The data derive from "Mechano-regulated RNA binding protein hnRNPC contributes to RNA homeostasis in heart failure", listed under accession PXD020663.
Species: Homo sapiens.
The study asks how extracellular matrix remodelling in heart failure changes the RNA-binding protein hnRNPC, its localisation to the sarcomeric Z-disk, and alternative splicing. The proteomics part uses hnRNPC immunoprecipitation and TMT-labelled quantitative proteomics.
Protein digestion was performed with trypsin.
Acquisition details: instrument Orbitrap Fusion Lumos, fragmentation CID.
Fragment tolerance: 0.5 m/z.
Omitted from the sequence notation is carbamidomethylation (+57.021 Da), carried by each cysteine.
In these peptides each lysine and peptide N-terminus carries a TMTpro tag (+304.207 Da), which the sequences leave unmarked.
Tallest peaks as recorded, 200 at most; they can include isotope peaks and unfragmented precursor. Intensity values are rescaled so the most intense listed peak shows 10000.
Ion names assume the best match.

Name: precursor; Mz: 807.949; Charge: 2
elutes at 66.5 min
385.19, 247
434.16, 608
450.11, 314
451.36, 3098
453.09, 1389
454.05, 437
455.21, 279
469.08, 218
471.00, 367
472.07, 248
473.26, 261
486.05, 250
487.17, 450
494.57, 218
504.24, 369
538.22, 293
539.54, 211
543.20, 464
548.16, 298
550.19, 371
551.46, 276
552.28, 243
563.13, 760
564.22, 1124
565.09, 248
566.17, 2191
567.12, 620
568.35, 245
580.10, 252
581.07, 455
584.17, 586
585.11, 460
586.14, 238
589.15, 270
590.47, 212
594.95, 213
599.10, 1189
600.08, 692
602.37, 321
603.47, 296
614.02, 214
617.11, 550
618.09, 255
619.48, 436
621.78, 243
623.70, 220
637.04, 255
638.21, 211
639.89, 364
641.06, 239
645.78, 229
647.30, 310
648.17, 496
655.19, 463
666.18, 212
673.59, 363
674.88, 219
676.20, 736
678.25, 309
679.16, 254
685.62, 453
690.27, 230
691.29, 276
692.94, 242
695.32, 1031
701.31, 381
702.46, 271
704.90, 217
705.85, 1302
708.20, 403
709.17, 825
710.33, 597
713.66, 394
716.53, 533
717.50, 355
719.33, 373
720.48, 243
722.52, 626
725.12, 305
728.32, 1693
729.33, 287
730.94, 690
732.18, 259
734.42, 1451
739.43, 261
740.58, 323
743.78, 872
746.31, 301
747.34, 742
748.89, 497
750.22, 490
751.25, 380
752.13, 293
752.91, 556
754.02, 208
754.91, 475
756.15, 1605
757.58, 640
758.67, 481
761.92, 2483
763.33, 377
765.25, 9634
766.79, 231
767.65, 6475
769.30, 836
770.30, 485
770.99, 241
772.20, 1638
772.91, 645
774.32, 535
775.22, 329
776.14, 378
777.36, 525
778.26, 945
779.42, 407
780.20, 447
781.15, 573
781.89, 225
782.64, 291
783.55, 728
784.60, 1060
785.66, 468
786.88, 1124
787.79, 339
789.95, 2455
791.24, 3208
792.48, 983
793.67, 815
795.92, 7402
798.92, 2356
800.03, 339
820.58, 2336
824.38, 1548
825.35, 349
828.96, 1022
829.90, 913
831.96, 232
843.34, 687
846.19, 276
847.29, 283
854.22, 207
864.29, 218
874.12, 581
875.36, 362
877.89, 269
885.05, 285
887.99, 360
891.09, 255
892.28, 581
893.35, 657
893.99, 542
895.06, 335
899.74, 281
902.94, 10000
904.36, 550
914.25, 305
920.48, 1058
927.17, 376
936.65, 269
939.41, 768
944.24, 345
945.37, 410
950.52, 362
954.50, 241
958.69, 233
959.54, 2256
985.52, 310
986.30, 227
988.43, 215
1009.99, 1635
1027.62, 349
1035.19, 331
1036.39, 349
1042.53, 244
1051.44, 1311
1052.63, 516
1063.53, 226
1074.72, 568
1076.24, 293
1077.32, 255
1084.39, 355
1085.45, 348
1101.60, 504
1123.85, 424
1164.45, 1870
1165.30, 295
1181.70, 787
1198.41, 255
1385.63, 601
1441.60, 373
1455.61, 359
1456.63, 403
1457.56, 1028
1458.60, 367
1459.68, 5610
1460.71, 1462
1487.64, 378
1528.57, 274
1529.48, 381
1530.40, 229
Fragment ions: 451.36 = y1, 563.13 = b2, 564.22 = y2, 565.09 = y2 M+1, 676.20 = b3, 695.32 = y3, 791.24 = b4, 798.92 = precursor-H2O^2, 824.38 = y4, 825.35 = y4 M+1, 920.48 = b5, 939.41 = y5, 1051.44 = b6, 1164.45 = b7, 1165.30 = b7 M+1
Rank 1: EEIDEMIK 99%
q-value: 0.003
Protein match: Myosin regulatory light chain 2, ventricular/cardiac muscle isoform (MYL2, P10916)
Location: 64-71
Organism: Homo sapiens
Neutral mass: 1613.883 Da